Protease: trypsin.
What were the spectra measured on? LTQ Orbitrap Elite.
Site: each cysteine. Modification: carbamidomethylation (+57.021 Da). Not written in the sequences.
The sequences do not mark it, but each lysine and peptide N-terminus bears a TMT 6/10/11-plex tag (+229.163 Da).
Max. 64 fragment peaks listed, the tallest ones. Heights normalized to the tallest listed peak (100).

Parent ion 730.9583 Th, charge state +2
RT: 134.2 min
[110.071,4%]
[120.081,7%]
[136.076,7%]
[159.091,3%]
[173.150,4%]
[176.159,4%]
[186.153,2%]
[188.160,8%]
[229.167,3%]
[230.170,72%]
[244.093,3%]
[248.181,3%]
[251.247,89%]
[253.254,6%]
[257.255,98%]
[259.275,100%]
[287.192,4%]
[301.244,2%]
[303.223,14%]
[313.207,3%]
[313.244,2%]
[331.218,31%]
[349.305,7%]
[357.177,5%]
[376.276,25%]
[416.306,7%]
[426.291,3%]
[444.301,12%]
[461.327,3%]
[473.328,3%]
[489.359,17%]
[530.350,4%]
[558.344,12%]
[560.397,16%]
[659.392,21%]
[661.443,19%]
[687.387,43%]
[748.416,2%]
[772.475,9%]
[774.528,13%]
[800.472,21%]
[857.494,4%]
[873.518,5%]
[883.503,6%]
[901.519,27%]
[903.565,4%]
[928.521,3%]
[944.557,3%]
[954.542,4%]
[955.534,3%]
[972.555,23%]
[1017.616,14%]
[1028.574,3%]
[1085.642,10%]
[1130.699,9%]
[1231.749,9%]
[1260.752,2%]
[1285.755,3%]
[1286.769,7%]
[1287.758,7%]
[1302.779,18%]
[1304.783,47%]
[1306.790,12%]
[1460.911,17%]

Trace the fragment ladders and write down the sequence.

The neutral mass calculated from the precursor m/z 730.9583 and charge 2+ is 1459.902 Da.

Starting from water plus a proton (19.018), the y series reads from the C-terminus:
y1 376.276: +357.258 = K(+229.16)
y2 489.359: +113.083 = L/I
y3 560.397: +71.038 = A
y4 661.443: +101.046 = T
y5 774.528: +113.085 = L/I
y6 903.565: +129.037 = E
y7 1017.616: +114.051 = N
y8 1130.699: +113.083 = L/I
From: last y ion; to: whole peptide (MH+); difference: 330.21 = T with the terminal +229.16

b ions in order from the N-terminus, measured from a proton (1.007):
b1 331.218: +330.211 = T with the terminal +229.16
b2 444.301: +113.083 = L/I
b3 558.344: +114.043 = N
b4 687.387: +129.043 = E
b5 800.472: +113.085 = L/I
b6 901.519: +101.047 = T
b7 972.555: +71.036 = A
b8 1085.642: +113.087 = L/I
Delta (MH+ - H2O - last b): 357.26 = K(+229.16)

matched_peptide = TINELTALK; calculated_mass = 1459.902 Da. The ladders do not distinguish L from I.

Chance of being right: 99%
Fragment assignments: 376.276 -> y1 | 489.359 -> y2 | 560.397 -> y3 | 661.443 -> y4 | 774.528 -> y5 | 903.565 -> y6 | 1017.616 -> y7 | 1130.699 -> y8 | 331.218 -> b1 | 444.301 -> b2 | 558.344 -> b3 | 687.387 -> b4 | 800.472 -> b5 | 901.519 -> b6 | 972.555 -> b7 | 1085.642 -> b8 | 426.291 -> b2-H2O | 883.503 -> b6-H2O | 954.542 -> b7-H2O | 955.534 -> b7-NH3 | 303.223 -> a1 | 416.306 -> a2 | 530.350 -> a3 | 659.392 -> a4 | 772.475 -> a5 | 873.518 -> a6 | 944.557 -> a7 | 1460.911 -> parent | 357.177 -> int. INE | 230.170 -> tag ion